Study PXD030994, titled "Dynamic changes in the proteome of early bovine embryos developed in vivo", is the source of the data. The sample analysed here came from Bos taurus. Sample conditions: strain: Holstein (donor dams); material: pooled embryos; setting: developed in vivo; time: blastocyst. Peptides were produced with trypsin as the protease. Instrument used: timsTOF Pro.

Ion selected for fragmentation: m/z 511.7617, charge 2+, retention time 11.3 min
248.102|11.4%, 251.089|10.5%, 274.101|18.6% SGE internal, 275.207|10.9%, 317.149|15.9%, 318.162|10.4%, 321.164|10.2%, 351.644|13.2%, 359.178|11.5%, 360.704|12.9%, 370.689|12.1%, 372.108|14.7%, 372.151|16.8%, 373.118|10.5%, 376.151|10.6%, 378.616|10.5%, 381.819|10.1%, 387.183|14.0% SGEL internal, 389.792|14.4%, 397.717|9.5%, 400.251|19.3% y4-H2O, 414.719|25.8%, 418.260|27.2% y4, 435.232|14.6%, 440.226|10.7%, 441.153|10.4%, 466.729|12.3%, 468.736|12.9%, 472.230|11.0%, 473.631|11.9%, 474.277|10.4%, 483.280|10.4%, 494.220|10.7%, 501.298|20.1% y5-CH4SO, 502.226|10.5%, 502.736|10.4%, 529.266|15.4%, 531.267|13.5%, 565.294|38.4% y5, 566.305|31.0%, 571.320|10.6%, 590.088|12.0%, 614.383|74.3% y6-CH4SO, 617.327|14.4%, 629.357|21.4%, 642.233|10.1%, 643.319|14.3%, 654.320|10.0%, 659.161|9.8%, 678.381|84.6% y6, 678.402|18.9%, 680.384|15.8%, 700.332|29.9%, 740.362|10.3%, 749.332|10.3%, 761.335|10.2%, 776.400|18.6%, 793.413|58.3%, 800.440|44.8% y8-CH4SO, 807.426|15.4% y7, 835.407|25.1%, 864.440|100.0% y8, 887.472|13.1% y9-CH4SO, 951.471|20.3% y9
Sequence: ASGELM[Oxidation]TVAK (confident, 99%)
Mods: oxidation on M6
Formula: C42H75N11O16S
Monoisotopic mass: 1021.5114 Da
Matched intensity: 40%
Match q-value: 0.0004
Species: Bos taurus
Stretches of unproven order: T7-K10